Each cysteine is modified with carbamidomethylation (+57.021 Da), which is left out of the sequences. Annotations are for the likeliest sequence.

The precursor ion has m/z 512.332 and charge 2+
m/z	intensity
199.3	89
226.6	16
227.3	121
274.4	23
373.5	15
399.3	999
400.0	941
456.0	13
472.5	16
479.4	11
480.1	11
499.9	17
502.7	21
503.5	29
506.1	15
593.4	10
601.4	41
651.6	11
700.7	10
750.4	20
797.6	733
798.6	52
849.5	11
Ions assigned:
- 199.3: a2
- 227.3: b2
- 274.4: y2
- 399.3: y7++
- 503.5: p-H2O++
- 601.4: y5
- 651.6: b6
- 797.6: y7
- 798.6: y7 13C
Top hit: ILPVEVVVR
Chance of being right: 99%
PTMs: none
Molecular formula: C48H86N12O12
Monoisotopic mass: 1022.6488 Da
Matched intensity: 65%
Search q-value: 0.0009
Measured neutral mass: 1022.649 Da
Residues the ladder does not order: P3-V4, E5-V6, V8-R9

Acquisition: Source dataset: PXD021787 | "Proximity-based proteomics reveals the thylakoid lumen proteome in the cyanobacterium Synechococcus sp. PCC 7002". The study covers Synechococcus sp. and Picosynechococcus sp. PCC 7002. Sample conditions: strain: PCC 7002; material: cells; medium: A+ medium, 37 °C, continuous light; treatment: biotin-phenol 2.5 mM 30 min then H2O2 10 mM 1 min (APEX2 labelling); extract: streptavidin enrichment of biotinylated proteins, on-bead trypsin digest. Cleaved with trypsin. Acquisition instrument: Q Exactive HF-X. Fragment m/z values are accurate only to about 0.5.